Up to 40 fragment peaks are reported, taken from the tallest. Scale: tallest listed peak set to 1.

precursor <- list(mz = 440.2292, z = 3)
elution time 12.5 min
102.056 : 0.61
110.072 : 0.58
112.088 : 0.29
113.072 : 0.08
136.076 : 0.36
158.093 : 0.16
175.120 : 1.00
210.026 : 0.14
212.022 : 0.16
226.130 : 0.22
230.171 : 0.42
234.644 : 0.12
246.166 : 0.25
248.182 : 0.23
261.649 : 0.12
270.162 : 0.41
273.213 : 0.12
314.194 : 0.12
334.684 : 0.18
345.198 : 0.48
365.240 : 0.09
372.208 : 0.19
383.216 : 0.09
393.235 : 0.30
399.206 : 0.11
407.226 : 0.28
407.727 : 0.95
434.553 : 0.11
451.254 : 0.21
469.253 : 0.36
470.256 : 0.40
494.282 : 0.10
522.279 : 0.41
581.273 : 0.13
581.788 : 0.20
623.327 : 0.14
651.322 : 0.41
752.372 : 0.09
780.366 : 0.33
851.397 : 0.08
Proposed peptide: [+229.1629]-YEEEAHRR [99%]
Precursor error: +2.2 ppm
Intensity explained: 63%
Precursor neutral mass: 1317.666 Da
Order not fixed by the main ion series: H6-R7
Marked peaks:
102.056 : 0.61 imm(E)
110.072 : 0.58 imm(H)
112.088 : 0.29 imm(R-NH3)
113.072 : 0.08 none
136.076 : 0.36 imm(Y)
158.093 : 0.16 y1-NH3
175.120 : 1.00 y1
210.026 : 0.14 none
212.022 : 0.16 none
226.130 : 0.22 y3-NH3^2
230.171 : 0.42 intact tag
234.644 : 0.12 y3^2
246.166 : 0.25 none
248.182 : 0.23 none
261.649 : 0.12 y4-NH3^2
270.162 : 0.41 y4^2
273.213 : 0.12 none
314.194 : 0.12 y2-NH3
334.684 : 0.18 y5^2
345.198 : 0.48 none
365.240 : 0.09 a1
372.208 : 0.19 none
383.216 : 0.09 none
393.235 : 0.30 b1
399.206 : 0.11 y6^2
407.226 : 0.28 none
407.727 : 0.95 none
434.553 : 0.11 parent-NH3^3
451.254 : 0.21 y3-NH3
469.253 : 0.36 none
470.256 : 0.40 none
494.282 : 0.10 a2
522.279 : 0.41 b2
581.273 : 0.13 none
581.788 : 0.20 none
623.327 : 0.14 a3
651.322 : 0.41 b3
752.372 : 0.09 a4
780.366 : 0.33 b4
851.397 : 0.08 b5

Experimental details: Protease for the digest: trypsin. Instrument | Q Exactive HF.